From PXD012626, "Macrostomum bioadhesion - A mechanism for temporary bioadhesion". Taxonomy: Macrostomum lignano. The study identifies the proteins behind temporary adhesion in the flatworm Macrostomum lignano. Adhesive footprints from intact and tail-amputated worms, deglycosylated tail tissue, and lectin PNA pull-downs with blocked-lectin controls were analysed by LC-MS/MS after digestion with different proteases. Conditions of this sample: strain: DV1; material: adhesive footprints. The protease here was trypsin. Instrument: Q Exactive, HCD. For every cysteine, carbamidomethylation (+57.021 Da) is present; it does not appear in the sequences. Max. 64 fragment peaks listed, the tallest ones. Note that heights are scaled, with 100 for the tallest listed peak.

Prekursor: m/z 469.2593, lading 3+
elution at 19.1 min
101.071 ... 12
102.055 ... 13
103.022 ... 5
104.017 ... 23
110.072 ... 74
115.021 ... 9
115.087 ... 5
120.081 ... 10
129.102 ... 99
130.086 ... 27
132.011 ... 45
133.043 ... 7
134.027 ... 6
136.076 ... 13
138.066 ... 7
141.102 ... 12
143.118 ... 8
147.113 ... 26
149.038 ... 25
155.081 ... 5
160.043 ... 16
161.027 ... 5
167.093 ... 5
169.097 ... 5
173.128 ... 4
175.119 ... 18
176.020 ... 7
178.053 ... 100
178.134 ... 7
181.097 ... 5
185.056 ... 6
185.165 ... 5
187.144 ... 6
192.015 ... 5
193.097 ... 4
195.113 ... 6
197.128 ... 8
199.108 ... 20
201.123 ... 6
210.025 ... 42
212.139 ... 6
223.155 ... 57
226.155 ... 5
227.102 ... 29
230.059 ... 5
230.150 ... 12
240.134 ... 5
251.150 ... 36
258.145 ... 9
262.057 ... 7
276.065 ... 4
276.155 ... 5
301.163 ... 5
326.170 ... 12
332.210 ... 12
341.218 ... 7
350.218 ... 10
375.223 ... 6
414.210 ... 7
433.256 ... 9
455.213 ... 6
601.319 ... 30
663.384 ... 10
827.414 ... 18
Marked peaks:
m/z 147.113: y1 +K
m/z 276.155: y2 +E
m/z 375.223: y3 +V
m/z 601.319: y5 +PE
m/z 301.163: y5(2+)
m/z 827.414: y7 +PE
m/z 414.210: y7(2+)
m/z 251.150: b2 +HI
m/z 350.218: b3 +V
m/z 129.102: y1-H2O
m/z 130.086: y1-NH3
m/z 258.145: y2-H2O
m/z 332.210: b3-H2O
m/z 433.256: b4-H2O
m/z 223.155: a2
m/z 326.170: int. PEV
m/z 455.213: int. EPEV
m/z 102.055: imm. E
m/z 110.072: imm. H
Interpretation: HIVTKPEPEVEK, probability 0.99
Mods: none
Elemental formula: C63H104N16O20
Explained intensity: 45%
Bonds covered: 7 of 11
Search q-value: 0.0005
Stretches of unproven order: H1-I2, T4-K5, P6-E7, P8-E9